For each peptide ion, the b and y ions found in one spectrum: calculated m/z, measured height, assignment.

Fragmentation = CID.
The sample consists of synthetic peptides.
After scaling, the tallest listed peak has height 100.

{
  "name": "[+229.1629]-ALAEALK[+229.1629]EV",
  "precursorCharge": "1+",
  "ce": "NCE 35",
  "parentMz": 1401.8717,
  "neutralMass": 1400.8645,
  "mz": [1284.793,1155.750,798.492,685.408,788.508,614.371,1101.672,604.387,988.588,717.471,917.551,485.328,414.291],
  "abundance": [100,84,20,19,18,15,15,11,10,9,8,4,2],
  "ion": ["b(8)","b(7)","b(6)","b(5)","y(5)","b(4)","y(8)","y(3)","y(7)","y(4)","y(6)","b(3)","b(2)"]
}

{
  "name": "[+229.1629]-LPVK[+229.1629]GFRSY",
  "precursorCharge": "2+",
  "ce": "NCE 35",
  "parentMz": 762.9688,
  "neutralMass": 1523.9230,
  "mz": [1182.683,343.254,591.845,629.304,672.432,315.156,986.562,896.633,539.375,572.283,550.865,425.214,440.307,448.820,953.655,1085.630,1100.723],
  "abundance": [100,33,33,33,30,17,6,5,4,4,3,2,2,2,2,2,2],
  "ion": ["y(8)","b(1)","y(8)++","y(5)","b(8)++","y(5)++","y(6)","b(4)","b(3)","y(4)","b(6)++","y(3)","b(2)","b(4)++","b(5)","y(7)","b(6)"]
}

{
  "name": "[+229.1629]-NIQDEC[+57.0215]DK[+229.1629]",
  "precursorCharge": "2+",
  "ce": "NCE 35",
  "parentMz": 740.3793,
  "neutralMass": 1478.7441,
  "mz": [700.383,376.276,1104.483,780.376,651.333,585.356,344.213,895.403,1023.461,457.297,829.425,1136.546,512.234,448.205,989.456,491.303],
  "abundance": [100,96,76,74,38,29,28,26,25,16,15,14,9,4,3,2],
  "ion": ["b(4)","y(1)","b(7)","y(4)","y(3)","b(3)","b(1)","y(5)","y(6)","b(2)","b(5)","y(7)","y(6)++","y(5)++","b(6)","y(2)"]
}

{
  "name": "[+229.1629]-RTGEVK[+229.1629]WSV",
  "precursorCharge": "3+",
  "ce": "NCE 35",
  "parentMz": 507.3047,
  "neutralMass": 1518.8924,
  "mz": [565.358,337.195,673.383,658.398,488.787,487.319,701.914,748.456,386.271,391.198,847.524,544.340,424.266,205.118,244.163,272.674,772.451,193.639,517.298,1033.588,374.731,567.821,976.567],
  "abundance": [100,81,46,38,35,30,27,27,24,24,24,22,19,16,8,8,8,5,5,5,3,3,3],
  "ion": ["b(6)++","b(4)++","b(4)","b(7)++","y(6)++","b(2)","b(8)++","y(4)","b(1)","y(3)","y(5)","b(3)","y(5)++","y(2)","b(2)++","b(3)++","b(5)","b(1)++","y(7)++","y(7)","y(4)++","y(8)++","y(6)"]
}

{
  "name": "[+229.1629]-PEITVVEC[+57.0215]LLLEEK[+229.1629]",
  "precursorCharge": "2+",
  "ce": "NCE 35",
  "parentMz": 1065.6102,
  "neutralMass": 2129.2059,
  "mz": [1361.755,769.466,1262.686,456.266,868.534,670.397,997.577,1383.776,1561.871,747.445,1133.644,860.529,634.361,569.350,505.318,1270.691,1460.823,376.276,1157.607,1496.860,973.613,1625.902,1674.955,1754.945,1803.998,837.981,730.915,631.847,781.439],
  "abundance": [100,85,79,78,78,65,65,62,60,58,55,49,48,45,44,43,37,36,32,29,28,26,26,17,4,3,2,1,1],
  "ion": ["y(9)","b(5)","y(8)","b(2)","b(6)","b(4)","b(7)","b(10)","y(11)","y(4)","y(7)","y(5)","y(3)","b(3)","y(2)","b(9)","y(10)","y(1)","b(8)","b(11)","y(6)","b(12)","y(12)","b(13)","y(13)","y(12)++","y(10)++","y(8)++","y(11)++"]
}

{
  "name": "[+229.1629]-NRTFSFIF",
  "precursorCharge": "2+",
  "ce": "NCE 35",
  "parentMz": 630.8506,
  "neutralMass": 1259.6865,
  "mz": [548.311,491.769,982.531,500.314,418.235,1095.615,601.362,279.170,374.719,748.430,835.462,344.213,917.488],
  "abundance": [100,59,13,8,6,5,4,3,2,2,2,1,1],
  "ion": ["b(7)++","b(6)++","b(6)","b(2)","b(5)++","b(7)","b(3)","y(2)","b(4)++","b(4)","b(5)","b(1)","y(7)"]
}

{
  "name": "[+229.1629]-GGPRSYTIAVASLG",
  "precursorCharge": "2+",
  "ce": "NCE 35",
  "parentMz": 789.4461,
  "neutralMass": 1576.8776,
  "mz": [695.388,651.872,616.353,566.819,751.930,1231.700,1132.631,531.301,1302.737,617.843,1061.594,630.382,517.298,597.367,1389.769,684.399,731.430,948.510],
  "abundance": [100,84,57,32,21,11,10,6,6,5,5,3,2,2,2,1,1,1],
  "ion": ["b(12)++","b(11)++","b(10)++","b(9)++","b(13)++","b(10)","b(9)","b(8)++","b(11)","y(12)++","b(8)","y(7)","y(6)","b(4)","b(12)","b(5)","y(8)","b(7)"]
}

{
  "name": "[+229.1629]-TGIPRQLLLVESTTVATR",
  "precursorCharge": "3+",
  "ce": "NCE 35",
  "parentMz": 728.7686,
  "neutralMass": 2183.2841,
  "mz": [611.398,864.442,501.323,963.511,660.932,927.544,735.400,842.491,554.856,1005.593,768.969,1076.595,870.017,377.742,919.551,648.367,819.493,955.070,498.314,388.239,547.320,1189.679,441.772,446.272,715.914,754.477,1302.763,1430.821,331.218,598.376,995.620,1108.704,899.033,1221.788,347.204,651.885,882.536,793.965,368.203,482.259,1320.856,274.164,432.725,595.343],
  "abundance": [100,66,63,57,48,45,43,42,37,35,32,32,31,26,26,23,20,20,17,15,15,15,14,12,11,11,11,11,9,9,9,9,8,8,6,6,6,5,3,3,3,2,2,2],
  "ion": ["b(9)++","y(8)","b(3)","y(9)","b(10)++","y(17)++","y(7)","y(15)++","b(8)++","b(17)++","b(12)++","y(10)","b(14)++","b(5)++","b(15)++","y(6)","b(13)++","b(16)++","b(7)++","b(2)","y(5)","y(11)","b(6)++","y(4)","y(13)++","b(5)","y(12)","y(13)","b(1)","b(4)","b(7)","b(8)","y(16)++","b(9)","y(3)","y(12)++","b(6)","y(14)++","y(7)++","y(9)++","b(10)","y(5)++","y(8)++","y(11)++"]
}

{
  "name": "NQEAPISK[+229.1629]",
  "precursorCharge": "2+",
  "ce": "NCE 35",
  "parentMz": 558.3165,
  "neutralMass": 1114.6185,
  "mz": [673.445,443.188,744.482,243.109,372.151,873.524,463.308,376.276,540.241,653.325,740.357,372.744,501.295,337.226,576.392],
  "abundance": [100,57,17,14,13,13,11,9,9,5,4,3,3,2,2],
  "ion": ["y(4)","b(4)","y(5)","b(2)","b(3)","y(6)","y(2)","y(1)","b(5)","b(6)","b(7)","y(5)++","y(7)++","y(4)++","y(3)"]
}

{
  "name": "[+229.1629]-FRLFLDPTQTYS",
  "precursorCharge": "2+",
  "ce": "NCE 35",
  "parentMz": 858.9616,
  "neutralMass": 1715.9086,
  "mz": [1021.603,511.305,806.440,696.320,724.909,674.385,906.576,793.492,1347.762,610.355,811.347,924.431,1219.704,498.219,533.340,599.267,646.424,670.846],
  "abundance": [100,48,32,25,24,17,6,5,3,2,2,2,2,1,1,1,1,1],
  "ion": ["b(6)","b(6)++","b(11)++","y(6)","b(10)++","b(9)++","b(5)","b(4)","b(9)","b(8)++","y(7)","y(8)","b(8)","y(4)","b(2)","y(5)","b(3)","y(11)++"]
}

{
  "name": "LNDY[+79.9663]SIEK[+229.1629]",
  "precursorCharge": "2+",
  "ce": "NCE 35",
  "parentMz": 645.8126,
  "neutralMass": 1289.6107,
  "mz": [505.318,376.276,618.402,705.434,586.191,1063.491,915.350,589.271,786.307,948.464,532.249,673.223,343.161,474.736,228.134],
  "abundance": [100,72,45,35,21,19,17,15,15,15,12,7,6,4,3],
  "ion": ["y(2)","y(1)","y(3)","y(4)","b(4)","y(6)","b(7)","y(7)++","b(6)","y(5)","y(6)++","b(5)","b(3)","y(5)++","b(2)"]
}

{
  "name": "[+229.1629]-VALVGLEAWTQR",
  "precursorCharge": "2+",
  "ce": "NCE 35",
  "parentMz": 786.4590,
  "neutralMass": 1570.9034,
  "mz": [960.490,513.360,661.342,1243.679,612.428,1059.558,911.576,669.450,400.276,329.239,1172.642,982.613,903.468,590.305,1168.693,1397.799,404.225,586.825,480.749,1269.740,303.178,452.238,530.283,622.343],
  "abundance": [100,80,69,68,65,63,51,50,46,36,35,33,16,11,10,9,5,5,4,4,2,2,2,2],
  "ion": ["y(8)","b(3)","y(5)","y(11)","b(4)","y(9)","b(7)","b(5)","b(2)","b(1)","y(10)","b(8)","y(7)","y(4)","b(9)","b(11)","y(3)","y(10)++","y(8)++","b(10)","y(2)","y(7)++","y(9)++","y(11)++"]
}

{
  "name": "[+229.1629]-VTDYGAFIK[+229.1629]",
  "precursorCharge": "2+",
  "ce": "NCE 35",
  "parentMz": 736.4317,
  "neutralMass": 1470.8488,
  "mz": [545.313,927.550,1143.625,376.276,764.487,708.377,636.428,983.504,765.398,329.239,489.360,1096.588,836.435,1042.577,707.465,430.286],
  "abundance": [100,86,32,26,25,21,17,17,16,15,15,15,14,10,9,7],
  "ion": ["b(3)","y(6)","y(8)","y(1)","y(5)","b(4)","y(3)","b(7)","b(5)","b(1)","y(2)","b(8)","b(6)","y(7)","y(4)","b(2)"]
}